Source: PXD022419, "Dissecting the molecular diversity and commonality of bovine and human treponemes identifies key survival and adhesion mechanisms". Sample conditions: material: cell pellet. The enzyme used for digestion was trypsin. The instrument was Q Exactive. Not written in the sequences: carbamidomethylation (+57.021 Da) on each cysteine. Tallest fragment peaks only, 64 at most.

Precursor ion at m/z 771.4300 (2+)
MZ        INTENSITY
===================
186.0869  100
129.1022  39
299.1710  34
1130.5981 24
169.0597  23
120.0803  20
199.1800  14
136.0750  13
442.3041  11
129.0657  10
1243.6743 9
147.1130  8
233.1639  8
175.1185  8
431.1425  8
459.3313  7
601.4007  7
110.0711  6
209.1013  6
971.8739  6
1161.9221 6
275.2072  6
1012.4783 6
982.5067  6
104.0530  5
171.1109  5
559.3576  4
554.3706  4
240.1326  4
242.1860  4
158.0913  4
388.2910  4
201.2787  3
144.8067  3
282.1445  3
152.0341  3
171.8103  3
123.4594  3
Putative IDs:
  GQLIDDEAVAAALKK | almost certain, 99%
Molecular formula: C67H116N18O23 | Mass error: -0.4 ppm | Intensity explained: 69% | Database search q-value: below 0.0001 | Protein: Glycerate dehydrogenase (HMPREF9195_02296, A0AA87TE26) | Residues the ladder does not order: G1-Q2, D5-V9
Peak assignments: y1 147.1130 | y2 275.2072 | y3 388.2910 | y4 459.3313 | y6 601.4007 | y11 1130.5981 | y12 1243.6743 | b2 186.0869 | b3 299.1710 | b10 1012.4783 | y1-H2O 129.1022 | y4-NH3 442.3041 | b2-NH3 169.0597 | b3-NH3 282.1445 | a2 158.0913 | int AV 171.1109 | int LK 242.1860 | int DDEA 431.1425